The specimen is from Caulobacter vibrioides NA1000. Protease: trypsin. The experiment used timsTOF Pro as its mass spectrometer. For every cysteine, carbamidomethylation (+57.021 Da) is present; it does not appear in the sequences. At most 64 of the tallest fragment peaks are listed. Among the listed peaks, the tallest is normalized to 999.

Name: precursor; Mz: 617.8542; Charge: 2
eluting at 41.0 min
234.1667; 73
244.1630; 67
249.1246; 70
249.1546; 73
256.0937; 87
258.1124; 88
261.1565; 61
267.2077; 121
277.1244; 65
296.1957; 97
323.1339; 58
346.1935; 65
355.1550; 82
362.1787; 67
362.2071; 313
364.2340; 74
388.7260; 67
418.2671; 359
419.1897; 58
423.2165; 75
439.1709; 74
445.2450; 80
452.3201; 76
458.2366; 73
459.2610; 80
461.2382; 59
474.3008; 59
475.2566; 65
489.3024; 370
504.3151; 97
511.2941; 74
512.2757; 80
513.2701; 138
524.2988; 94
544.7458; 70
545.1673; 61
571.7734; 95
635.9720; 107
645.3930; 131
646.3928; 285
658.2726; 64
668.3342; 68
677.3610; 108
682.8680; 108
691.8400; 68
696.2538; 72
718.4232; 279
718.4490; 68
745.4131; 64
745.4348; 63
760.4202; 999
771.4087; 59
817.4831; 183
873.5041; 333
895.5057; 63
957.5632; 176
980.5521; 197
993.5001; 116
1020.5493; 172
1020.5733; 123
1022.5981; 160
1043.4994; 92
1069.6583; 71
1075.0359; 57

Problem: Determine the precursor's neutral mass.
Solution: 1233.694 Da, which is the difference m/z − 1.00728 multiplied by 2.

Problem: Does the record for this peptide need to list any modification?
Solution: No modifications to list.

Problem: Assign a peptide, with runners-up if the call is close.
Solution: TLFIDGVAGLTK, 0.99

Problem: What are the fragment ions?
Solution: 362.2071 b3 | 418.2671 y4 | 489.3024 y5 | 645.3930 y7 | 760.4202 y8 | 873.5041 y9 | 1020.5733 y10

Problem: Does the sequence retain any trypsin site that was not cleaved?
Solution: Zero missed sites.

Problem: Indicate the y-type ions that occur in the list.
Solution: y4, y5, y7, y8, y9 and y10.